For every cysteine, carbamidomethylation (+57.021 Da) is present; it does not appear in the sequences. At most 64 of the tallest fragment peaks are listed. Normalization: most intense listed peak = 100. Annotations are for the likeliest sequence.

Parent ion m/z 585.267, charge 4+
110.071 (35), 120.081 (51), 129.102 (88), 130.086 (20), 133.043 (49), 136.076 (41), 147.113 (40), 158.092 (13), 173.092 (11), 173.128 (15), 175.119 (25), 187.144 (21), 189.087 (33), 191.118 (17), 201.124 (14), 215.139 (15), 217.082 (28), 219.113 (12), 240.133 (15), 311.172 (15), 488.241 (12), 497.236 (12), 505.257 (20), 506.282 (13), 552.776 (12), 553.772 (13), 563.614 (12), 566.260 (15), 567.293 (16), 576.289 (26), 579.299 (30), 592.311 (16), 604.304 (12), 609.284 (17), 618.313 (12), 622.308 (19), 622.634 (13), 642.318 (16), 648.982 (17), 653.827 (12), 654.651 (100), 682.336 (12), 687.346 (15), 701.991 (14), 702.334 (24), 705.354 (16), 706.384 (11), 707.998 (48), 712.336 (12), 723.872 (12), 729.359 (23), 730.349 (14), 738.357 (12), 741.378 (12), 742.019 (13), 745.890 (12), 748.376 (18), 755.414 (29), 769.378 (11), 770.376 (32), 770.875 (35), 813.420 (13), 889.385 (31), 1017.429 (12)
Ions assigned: 110.071 [imm(H)], 133.043 [imm(C(cam))], 136.076 [imm(Y)], 158.092 [y(1)-NH3], 175.119 [y(1)], 189.087 [a(2)], 217.082 [b(2)], 505.257 [y(4)], 609.284 [y(10) 2+], 622.308 [y(15) 3+], 642.318 [y(5)], 654.651 [y(16) 3+], 707.998 [y(17) 3+], 729.359 [y(6)], 738.357 [y(12)-H2O 2+], 889.385 [y(7)], 1017.429 [y(8)]
Match: SECPSQRYISLQCSHCGLR
P(correct): 0.99
Chemical formula: C94H152N32O32S3
Cleavages seen: 10 of 18
Neutral mass: 2337.039 Da

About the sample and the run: Sample conditions: run type: standard. Tandem mass spectra were obtained by HCD. No biological sample was used; the peptides were synthesised.